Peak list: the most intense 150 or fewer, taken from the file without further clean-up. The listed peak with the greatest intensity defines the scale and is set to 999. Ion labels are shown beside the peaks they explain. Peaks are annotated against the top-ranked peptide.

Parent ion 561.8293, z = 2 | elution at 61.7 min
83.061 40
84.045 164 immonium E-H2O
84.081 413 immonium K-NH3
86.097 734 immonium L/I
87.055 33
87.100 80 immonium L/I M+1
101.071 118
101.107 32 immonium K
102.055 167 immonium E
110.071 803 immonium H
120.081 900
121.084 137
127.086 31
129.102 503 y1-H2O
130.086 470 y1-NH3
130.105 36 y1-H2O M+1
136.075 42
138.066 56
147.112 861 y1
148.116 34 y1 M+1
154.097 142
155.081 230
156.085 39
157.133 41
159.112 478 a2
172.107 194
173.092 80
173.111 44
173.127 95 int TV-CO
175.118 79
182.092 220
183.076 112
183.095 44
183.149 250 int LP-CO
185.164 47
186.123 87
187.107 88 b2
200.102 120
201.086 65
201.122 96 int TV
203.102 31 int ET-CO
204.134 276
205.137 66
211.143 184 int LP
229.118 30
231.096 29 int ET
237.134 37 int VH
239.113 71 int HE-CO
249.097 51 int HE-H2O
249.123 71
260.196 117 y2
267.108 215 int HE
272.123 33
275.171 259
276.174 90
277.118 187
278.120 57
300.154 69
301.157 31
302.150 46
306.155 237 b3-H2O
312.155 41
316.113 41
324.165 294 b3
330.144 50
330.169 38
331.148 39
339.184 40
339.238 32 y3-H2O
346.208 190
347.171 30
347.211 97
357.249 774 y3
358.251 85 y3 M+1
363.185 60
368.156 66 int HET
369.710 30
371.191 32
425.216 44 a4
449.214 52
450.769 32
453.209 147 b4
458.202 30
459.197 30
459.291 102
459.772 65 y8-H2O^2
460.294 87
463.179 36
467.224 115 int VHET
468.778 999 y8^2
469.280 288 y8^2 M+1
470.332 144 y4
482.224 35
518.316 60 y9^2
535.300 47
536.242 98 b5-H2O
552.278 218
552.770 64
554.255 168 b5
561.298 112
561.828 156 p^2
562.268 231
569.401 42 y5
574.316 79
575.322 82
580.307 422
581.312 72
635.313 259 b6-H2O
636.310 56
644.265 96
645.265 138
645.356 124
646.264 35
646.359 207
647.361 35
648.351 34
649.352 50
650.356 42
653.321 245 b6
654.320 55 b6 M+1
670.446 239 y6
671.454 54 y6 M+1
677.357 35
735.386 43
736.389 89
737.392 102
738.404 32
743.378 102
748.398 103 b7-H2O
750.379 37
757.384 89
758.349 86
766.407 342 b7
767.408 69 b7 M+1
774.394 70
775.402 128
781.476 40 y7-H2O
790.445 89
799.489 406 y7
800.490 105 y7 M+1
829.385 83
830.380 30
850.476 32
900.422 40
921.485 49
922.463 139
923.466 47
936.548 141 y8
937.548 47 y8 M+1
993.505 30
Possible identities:
* SVHETVLPIK (prob. 0.99)
Modifications: none
Elemental formula: C51H87N13O15
Share of listed intensity explained: 58%
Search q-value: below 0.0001
Protein's organism: Mus musculus
Order not fixed by the main ion series: none

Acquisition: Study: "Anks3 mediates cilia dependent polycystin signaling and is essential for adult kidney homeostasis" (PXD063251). Biological source: Mus musculus. Experimental condition: strain: Pkd1 flox/flox; Pax8rtTA; TetOCre; material: primary kidney cell culture; extract: anti-Anks3 immunoprecipitate, 75 kDa gel band. Digestion: trypsin. Acquired on Q Exactive Plus.